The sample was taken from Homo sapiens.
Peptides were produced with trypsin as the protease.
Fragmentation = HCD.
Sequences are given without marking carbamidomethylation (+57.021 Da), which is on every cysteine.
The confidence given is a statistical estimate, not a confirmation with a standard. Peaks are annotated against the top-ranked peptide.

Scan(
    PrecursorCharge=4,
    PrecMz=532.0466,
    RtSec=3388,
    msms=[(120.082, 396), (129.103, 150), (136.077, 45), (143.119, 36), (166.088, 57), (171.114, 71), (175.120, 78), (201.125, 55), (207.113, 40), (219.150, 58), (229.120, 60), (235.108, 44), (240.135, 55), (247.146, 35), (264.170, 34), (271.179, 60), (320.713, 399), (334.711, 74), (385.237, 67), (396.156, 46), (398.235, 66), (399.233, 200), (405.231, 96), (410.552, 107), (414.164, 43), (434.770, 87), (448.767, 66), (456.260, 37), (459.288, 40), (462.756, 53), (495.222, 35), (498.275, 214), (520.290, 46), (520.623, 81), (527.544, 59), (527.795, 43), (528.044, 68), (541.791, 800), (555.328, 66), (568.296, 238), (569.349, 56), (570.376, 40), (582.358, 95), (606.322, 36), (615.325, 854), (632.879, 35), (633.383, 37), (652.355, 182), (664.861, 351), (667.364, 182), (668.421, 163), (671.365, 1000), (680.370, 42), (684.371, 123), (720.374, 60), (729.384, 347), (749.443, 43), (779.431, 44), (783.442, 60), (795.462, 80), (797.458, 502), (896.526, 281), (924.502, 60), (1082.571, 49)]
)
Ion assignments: 671.37 [y17+++]; 615.33 [y10++]; 541.79 [y9++]; 797.46 [b7]; 120.08 [imm(F)]; 664.86 [y11++]; 729.38 [y12++]; 896.53 [b8]; 568.30 [y4]; 498.28 [y8++]; 399.23 [b7++]; 667.36 [y5]; 652.36 [y16+++]; 668.42 [b6]; 410.55 [y10+++]; 405.23 [y3]; 795.46 [y6]; 175.12 [y1]; 334.71 [b6++]; 171.11 [b2]; 528.04 [precursor-NH3++++ iso1]; 398.24 [y6++]; 448.77 [b8++]; 720.37 [y12-H2O++]; 924.50 [y7]; 229.12 [int. VE]; 527.54 [precursor-H2O++++]; 219.15 [int. VF-CO]; 569.35 [b5]; 201.13 [int. VE-CO]; 462.76 [y7++]; 1082.57 [y9]; 136.08 [imm(Y)]; 235.11 [int. FS]; 527.80 [precursor-NH3++++]; 207.11 [int. FS-CO]; 456.26 [b4]; 143.12 [a2]; 606.32 [y10-H2O++]; 247.15 [int. VF]
Proposed peptide: LGERLVEVFSAEKVYMVR - 0.99
Modified residues: none; Elemental formula: C96H157N25O27S; Calculated monoisotopic mass: 2124.1401 Da; Precursor mass error: +8.1 ppm; Intensity explained: 80%; Backbone bonds with an ion: 15 of 17; Protein's organism: Homo sapiens; Measured neutral mass: 2124.157 Da; Stretches of unproven order: E3-R4, M16-V17